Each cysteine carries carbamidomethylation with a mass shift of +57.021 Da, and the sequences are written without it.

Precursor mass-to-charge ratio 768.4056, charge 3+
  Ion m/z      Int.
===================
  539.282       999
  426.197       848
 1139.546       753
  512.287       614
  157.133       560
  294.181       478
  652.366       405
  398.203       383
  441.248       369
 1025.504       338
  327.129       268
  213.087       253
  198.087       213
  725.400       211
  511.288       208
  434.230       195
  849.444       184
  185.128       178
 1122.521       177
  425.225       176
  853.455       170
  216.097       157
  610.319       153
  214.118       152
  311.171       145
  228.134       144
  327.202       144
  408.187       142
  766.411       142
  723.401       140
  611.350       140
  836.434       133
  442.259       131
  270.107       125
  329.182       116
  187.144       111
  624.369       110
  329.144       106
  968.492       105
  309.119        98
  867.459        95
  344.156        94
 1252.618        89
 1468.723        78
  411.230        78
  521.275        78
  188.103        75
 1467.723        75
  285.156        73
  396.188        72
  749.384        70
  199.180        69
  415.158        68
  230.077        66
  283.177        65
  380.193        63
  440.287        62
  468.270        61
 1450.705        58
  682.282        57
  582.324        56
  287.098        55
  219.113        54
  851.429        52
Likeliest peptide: ALPDGGVIINTLNGDQNVAFFK
P(correct): 99%
Molecular formula: C104H163N27O32; Precursor error: -0.3 ppm; Matched intensity: 67%; Precursor neutral mass: 2302.195 Da; Residues the ladder does not order: A1-L2, P3-V7, N10-T11, F21-K22
Identified fragments: 157.133 (a2), 185.128 (b2), 214.118 (int. GGV), 230.077 (int. DGG), 270.107 (int. PDG), 285.156 (int. LNG), 287.098 (int. NGD), 294.181 (y2), 311.171 (int. INT-H2O), 327.129 (int. PDGG), 327.202 (int. GGVI), 329.144 (int. DGGV), 329.182 (int. INT), 415.158 (int. NGDQ), 426.197 (int. PDGGV), 440.287 (int. VIIN), 441.248 (y3), 512.287 (y4), 539.282 (int. PDGGVI), 582.324 (a7), 610.319 (b7), 611.350 (y5), 723.401 (b8), 725.400 (y6), 836.434 (y7-NH3), 853.455 (y7), 968.492 (y8), 1025.504 (y9), 1122.521 (y10-NH3), 1139.546 (y10), 1252.618 (y11), 1450.705 (y13-NH3), 1467.723 (y13), 1468.723 (y13 iso1)

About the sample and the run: The proteins had been digested by trypsin. Instrument: Q Exactive.